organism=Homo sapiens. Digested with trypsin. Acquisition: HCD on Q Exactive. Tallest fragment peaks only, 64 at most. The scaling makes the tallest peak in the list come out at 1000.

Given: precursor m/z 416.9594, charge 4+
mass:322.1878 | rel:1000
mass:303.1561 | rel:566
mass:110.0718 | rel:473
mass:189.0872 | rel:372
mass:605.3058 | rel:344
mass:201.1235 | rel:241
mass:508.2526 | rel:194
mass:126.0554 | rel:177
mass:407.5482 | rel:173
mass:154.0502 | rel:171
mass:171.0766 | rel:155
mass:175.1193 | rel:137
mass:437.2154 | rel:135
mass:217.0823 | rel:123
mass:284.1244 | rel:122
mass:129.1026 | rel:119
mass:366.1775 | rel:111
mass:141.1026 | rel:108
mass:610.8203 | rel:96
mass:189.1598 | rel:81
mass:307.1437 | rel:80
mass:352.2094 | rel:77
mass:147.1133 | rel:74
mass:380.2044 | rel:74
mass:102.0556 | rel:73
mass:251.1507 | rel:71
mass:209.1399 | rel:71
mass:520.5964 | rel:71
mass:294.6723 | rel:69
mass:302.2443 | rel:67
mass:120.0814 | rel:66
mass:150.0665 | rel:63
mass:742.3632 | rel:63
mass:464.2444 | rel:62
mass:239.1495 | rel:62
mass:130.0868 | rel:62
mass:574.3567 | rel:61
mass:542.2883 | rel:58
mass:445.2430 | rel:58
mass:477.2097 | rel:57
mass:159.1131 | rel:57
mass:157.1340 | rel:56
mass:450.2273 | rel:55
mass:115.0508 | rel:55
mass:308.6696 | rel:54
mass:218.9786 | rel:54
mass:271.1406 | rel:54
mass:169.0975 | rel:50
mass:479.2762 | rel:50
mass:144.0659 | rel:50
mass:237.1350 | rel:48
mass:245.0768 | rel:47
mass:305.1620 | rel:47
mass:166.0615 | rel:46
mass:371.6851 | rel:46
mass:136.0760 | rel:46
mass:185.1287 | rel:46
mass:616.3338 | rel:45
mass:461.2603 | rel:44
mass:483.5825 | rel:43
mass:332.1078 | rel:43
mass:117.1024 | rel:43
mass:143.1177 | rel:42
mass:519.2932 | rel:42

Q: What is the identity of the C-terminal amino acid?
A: R, arginine.

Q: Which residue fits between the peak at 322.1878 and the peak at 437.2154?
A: The gap equals 115.0276 and corresponds to aspartate (D), which has a residue mass of 115.0269.

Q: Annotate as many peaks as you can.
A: 175.1193: y1, 322.1878: y2, 437.2154: y3, 508.2526: y4, 605.3058: y5, 303.1561: y5++, 742.3632: y6, 371.6851: y6++, 542.2883: y8++, 610.8203: y9++, 407.5482: y9+++, 445.2430: y10+++, 483.5825: y11+++, 217.0823: b2, 332.1078: b3, 305.1620: y2-NH3, 189.0872: a2, 141.1026: PA-CO internal, 169.0975: PA internal, 209.1399: HV-CO internal, 237.1350: HV internal, 245.0768: ED internal, 251.1507: IH internal, 284.1244: PAD internal, 352.2094: K(gg)H-CO internal, 366.1775: DIH internal, 380.2044: K(gg)H internal, 479.2762: HVK(gg) internal, 616.3338: HVK(gg)H internal, 102.0556: E immonium, 110.0718: H immonium, 120.0814: F immonium

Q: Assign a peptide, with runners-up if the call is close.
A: SEDIHVK(gg)HPADFR - secure

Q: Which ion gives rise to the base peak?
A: Peak at m/z 322.1878, assigned y2: the last 2 residues (FR), charge 1+.

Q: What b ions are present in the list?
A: b2 and b3.

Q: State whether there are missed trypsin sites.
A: None were missed.